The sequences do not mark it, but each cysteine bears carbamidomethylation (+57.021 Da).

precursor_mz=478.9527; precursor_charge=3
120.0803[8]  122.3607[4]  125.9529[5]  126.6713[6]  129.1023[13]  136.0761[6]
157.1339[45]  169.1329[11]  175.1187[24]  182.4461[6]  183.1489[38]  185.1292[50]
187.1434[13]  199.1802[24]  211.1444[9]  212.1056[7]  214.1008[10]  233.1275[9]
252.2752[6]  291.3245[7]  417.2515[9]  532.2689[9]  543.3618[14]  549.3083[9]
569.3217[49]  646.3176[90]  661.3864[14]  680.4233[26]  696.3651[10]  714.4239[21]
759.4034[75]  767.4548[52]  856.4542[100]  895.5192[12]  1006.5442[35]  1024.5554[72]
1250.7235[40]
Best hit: LALLEQSHALAIR, 99%
Calculated monoisotopic mass: 1433.8354 Da | Mass error: +0.6 ppm | Share of listed intensity explained: 46% | Bonds covered: 9 of 12 | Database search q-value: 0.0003 | Protein match: GRIP and coiled-coil domain-containing protein 1 isoform X1 (LOC113497313, A0A7E5VWA0) | Position in protein: 221-233 | Precursor neutral mass: 1433.836 Da | Stretches of unproven order: A9-I12
What each peak is:
157.1339	a2
175.1187	y1
185.1292	b2
543.3618	y5
569.3217	y10++
661.3864	y12++
680.4233	y6
767.4548	y7
895.5192	y8
1006.5442	y9-H2O
1024.5554	y9
1250.7235	y11

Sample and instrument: The study covers Spodoptera frugiperda and Trichoplusia ni. Recorded for this sample: strain: High Five; material: cells; extract: tryptic peptides, high pH reversed-phase prefractionated; method: MaxQuant Andromeda peak list, HCD FTMS. Digestion enzyme: trypsin. The peak lists were processed by MaxQuant, which moves fragments of known charge to their 1+ m/z.